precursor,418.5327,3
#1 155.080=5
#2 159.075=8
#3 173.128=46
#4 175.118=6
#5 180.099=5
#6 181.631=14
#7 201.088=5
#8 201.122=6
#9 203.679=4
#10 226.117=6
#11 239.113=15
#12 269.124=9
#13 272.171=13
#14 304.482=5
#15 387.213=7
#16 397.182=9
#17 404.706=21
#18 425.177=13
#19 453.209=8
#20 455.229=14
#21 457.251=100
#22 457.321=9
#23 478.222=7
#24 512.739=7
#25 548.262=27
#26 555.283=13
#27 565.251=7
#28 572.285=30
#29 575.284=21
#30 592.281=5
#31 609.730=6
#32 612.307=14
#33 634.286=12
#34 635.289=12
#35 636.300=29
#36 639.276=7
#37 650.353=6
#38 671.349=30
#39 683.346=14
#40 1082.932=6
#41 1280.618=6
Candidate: GTADTHVDPQGR [firm]
PTMs: none
Monoisotopic mass: 1252.5796 Da
Intensity explained: 49%
Source protein: Putative carboxymethylenebutenolidase (YDL086W, Q07505)
Position in protein: 188-199
Organism: Saccharomyces cerevisiae
Termini: one end was not made by the enzyme
What each peak is:
#1 155.080=5 = none
#2 159.075=8 = b2
#3 173.128=46 = none
#4 175.118=6 = y1
#5 180.099=5 = none
#6 181.631=14 = none
#7 201.088=5 = none
#8 201.122=6 = none
#9 203.679=4 = none
#10 226.117=6 = int. PQ
#11 239.113=15 = int. TH
#12 269.124=9 = none
#13 272.171=13 = none
#14 304.482=5 = none
#15 387.213=7 = none
#16 397.182=9 = none
#17 404.706=21 = y7^2+
#18 425.177=13 = int. ADTH
#19 453.209=8 = int. DTHV
#20 455.229=14 = y8^2+
#21 457.251=100 = y4
#22 457.321=9 = none
#23 478.222=7 = none
#24 512.739=7 = y9^2+
#25 548.262=27 = y10^2+
#26 555.283=13 = none
#27 565.251=7 = none
#28 572.285=30 = y5
#29 575.284=21 = none
#30 592.281=5 = none
#31 609.730=6 = none
#32 612.307=14 = none
#33 634.286=12 = none
#34 635.289=12 = none
#35 636.300=29 = none
#36 639.276=7 = none
#37 650.353=6 = none
#38 671.349=30 = y6
#39 683.346=14 = none
#40 1082.932=6 = none
#41 1280.618=6 = none

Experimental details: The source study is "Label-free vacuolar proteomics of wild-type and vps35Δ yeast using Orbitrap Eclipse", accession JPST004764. The sample analysed here came from Saccharomyces cerevisiae. Sample conditions: strain: BY4741; material: isolated vacuoles; genotype: wild type; time: stationary phase. Proteolysis: trypsin. Fragmentation by HCD; spectra measured on Orbitrap Eclipse.